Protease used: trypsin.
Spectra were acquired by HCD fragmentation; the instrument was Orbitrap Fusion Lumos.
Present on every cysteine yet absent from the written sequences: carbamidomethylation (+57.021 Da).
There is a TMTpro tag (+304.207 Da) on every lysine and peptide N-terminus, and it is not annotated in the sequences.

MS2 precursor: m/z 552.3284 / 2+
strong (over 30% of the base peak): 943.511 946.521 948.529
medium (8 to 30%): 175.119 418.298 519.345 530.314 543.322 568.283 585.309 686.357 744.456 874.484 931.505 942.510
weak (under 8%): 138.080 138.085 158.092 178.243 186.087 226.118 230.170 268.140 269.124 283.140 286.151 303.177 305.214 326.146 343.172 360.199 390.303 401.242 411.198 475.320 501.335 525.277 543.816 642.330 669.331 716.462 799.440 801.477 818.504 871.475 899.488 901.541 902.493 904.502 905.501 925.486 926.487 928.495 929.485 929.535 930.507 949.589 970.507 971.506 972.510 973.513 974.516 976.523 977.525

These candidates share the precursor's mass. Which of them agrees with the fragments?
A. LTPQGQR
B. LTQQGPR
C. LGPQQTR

A
Matched b and y ions stand at 10 for A, 6 for B and 5 for C.

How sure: 0.99
Fragment assignments:
- 158.092: y1-17
- 175.119: y1
- 283.140: internal PQG
- 286.151: y2-17
- 303.177: y2
- 305.214: whole tag
- 343.172: y3-17
- 360.199: y3
- 390.303: a1
- 411.198: internal PQGQ
- 418.298: b1
- 501.335: b2-18
- 519.345: b2
- 543.322: p-18^2+
- 543.816: p-17^2+
- 568.283: y5-17
- 585.309: y5
- 669.331: y6-17
- 686.357: y6
- 716.462: a4
- 744.456: b4
- 801.477: b5
- 901.541: a6
- 929.535: b6